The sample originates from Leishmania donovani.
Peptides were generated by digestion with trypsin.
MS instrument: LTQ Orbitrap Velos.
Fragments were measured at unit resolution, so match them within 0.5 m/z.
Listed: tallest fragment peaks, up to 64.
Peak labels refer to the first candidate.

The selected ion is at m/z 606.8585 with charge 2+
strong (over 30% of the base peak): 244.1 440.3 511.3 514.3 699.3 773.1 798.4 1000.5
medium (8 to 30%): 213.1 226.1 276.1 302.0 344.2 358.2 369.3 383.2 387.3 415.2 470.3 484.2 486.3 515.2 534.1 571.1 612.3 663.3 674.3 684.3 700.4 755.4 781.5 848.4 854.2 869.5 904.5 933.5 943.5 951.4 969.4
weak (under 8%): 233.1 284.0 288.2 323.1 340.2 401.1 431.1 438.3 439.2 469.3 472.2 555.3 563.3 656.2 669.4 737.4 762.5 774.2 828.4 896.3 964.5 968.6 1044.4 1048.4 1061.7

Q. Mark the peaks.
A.
  244.1 y2 +PK
  440.3 y4 +PV
  511.3 y5 +A
  612.3 y6 +T
  699.3 y7 +S
  798.4 y8 +V
  869.5 y9 +A
  1000.5 y10 +M
  213.1 b2 +LV
  344.2 b3 +M
  415.2 b4 +A
  514.3 b5 +V
  969.4 b10
  226.1 y2-18
  684.3 b7-18
  755.4 b8-18
  951.4 b10-18
  387.3 a4
  486.3 a5
  515.2 b5 13C
  700.4 y7 13C

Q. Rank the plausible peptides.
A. LVMAVSTAPVPK, high

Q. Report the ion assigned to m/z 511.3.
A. m/z 511.3 is assigned as y5, that is, the last 5 residues (APVPK), charge 1+.

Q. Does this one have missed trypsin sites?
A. Zero missed sites.

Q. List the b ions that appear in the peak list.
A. b2, b3, b4, b5 and b10.

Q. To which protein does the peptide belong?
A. methylcrotonoyl-CoA carboxylase (CGC20_30855, A0A504Y6H0), residues 531 to 542; the same sequence is also encoded elsewhere (other genes: 1).